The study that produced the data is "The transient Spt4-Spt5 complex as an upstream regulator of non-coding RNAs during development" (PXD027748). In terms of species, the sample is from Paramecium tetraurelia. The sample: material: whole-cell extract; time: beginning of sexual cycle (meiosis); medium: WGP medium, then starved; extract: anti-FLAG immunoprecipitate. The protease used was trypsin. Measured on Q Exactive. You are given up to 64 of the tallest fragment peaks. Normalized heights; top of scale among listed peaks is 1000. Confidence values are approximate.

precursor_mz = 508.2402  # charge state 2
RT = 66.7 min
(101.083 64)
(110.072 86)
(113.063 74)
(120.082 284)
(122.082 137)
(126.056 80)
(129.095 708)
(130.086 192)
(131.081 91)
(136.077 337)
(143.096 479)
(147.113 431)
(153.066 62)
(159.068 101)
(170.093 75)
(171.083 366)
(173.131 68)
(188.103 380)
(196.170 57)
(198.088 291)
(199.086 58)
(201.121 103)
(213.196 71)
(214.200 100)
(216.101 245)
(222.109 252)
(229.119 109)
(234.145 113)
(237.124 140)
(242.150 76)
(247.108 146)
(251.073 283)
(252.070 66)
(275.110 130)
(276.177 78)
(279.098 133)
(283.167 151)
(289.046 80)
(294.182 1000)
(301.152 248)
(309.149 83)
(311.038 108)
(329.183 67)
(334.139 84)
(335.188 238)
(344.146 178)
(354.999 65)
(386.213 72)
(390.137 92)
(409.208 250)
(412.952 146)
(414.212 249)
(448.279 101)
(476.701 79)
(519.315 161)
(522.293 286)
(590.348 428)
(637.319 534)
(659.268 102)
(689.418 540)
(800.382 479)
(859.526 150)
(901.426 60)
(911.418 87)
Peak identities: 147.11 y1 +K, 294.18 y2 +F, 409.21 y3 +D, 522.29 y4 +L, 637.32 y5 +D, 800.38 y6 +Y, 901.43 y7 +T, 216.10 b2 +NT, 130.09 y1-NH3, 198.09 b2-H2O, 188.10 a2, 344.15 internal DLD, 120.08 imm(F), 136.08 imm(Y)
Call: NTYDLDFK
Est. probability: 99%
Theoretical neutral mass: 1014.4658 Da
Explained intensity: 39%
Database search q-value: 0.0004
Neutral mass: 1014.466 Da